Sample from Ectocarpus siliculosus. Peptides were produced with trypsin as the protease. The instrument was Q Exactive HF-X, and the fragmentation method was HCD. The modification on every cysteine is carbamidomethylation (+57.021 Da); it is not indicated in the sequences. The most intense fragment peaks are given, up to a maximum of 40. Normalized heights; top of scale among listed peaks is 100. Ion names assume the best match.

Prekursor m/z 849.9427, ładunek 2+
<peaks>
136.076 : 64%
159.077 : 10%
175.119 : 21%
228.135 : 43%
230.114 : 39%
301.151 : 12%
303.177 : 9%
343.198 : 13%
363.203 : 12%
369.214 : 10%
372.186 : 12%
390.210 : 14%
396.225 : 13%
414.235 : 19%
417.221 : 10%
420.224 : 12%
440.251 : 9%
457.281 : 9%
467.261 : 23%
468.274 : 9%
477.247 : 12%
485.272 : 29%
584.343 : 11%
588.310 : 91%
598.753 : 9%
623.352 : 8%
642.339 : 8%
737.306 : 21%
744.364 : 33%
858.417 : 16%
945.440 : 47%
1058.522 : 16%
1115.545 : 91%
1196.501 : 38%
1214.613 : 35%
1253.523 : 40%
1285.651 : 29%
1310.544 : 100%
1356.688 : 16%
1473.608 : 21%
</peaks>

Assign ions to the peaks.
175.12: y1 +R, 303.18: y2 +Q, 417.22: y3 +N, 744.36: y6 +PTE, 945.44: y8 +SN, 1058.52: y9 +I, 1115.55: y10 +G, 1214.61: y11 +V, 1285.65: y12 +A, 1356.69: y13 +A, 159.08: b2 +TG, 230.11: b3 +A, 343.20: b4 +L, 414.24: b5 +A, 485.27: b6 +A, 584.34: b7 +V, 396.23: b5-18, 467.26: b6-18, 623.35: b8-18, 457.28: a6, 228.14: int AVG, 372.19: int GISN

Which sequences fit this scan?
1. TGALAAVGISNPTENQR: very high, 99%

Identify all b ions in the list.
b2, b3, b4, b5, b6 and b7.

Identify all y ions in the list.
y1, y2, y3, y6, y8, y9, y10, y11, y12 and y13.